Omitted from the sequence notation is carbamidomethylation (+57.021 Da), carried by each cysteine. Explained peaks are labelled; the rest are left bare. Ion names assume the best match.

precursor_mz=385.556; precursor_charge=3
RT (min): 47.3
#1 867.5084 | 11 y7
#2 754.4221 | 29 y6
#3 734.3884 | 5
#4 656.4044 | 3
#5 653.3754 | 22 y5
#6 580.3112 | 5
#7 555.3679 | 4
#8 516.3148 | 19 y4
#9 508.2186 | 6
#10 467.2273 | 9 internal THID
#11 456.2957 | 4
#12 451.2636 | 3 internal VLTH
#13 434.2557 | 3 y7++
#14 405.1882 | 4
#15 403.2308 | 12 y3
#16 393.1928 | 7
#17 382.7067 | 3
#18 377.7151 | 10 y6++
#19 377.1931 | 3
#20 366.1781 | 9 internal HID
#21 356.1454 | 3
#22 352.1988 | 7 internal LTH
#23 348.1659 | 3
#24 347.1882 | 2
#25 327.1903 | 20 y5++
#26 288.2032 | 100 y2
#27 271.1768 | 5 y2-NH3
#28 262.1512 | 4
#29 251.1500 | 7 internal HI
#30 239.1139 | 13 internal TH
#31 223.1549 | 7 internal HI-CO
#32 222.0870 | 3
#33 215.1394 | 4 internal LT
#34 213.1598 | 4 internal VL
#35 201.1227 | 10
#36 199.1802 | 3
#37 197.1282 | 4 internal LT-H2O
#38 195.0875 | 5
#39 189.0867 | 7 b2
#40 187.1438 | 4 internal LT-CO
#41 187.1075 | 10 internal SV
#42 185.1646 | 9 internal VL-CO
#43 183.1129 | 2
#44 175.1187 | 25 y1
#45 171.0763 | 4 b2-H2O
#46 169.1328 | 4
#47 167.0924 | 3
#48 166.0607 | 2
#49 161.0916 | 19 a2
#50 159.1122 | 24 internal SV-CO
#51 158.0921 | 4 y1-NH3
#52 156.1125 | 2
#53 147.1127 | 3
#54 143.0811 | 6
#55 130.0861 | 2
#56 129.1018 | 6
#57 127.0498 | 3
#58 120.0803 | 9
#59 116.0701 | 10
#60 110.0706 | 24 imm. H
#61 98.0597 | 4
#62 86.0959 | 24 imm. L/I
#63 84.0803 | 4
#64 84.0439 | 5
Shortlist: {"TSVLTHIDLR": 0.50, "TSVLTHIDIR": 0.50}
Measured neutral mass: 1153.646 Da

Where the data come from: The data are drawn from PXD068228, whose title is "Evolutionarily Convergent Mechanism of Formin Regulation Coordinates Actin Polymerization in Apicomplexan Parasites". Species: Toxoplasma gondii ME49. The sample: strain: ME49; extract: in-gel tryptic digest. Protease used: trypsin. Data acquired on Orbitrap Eclipse.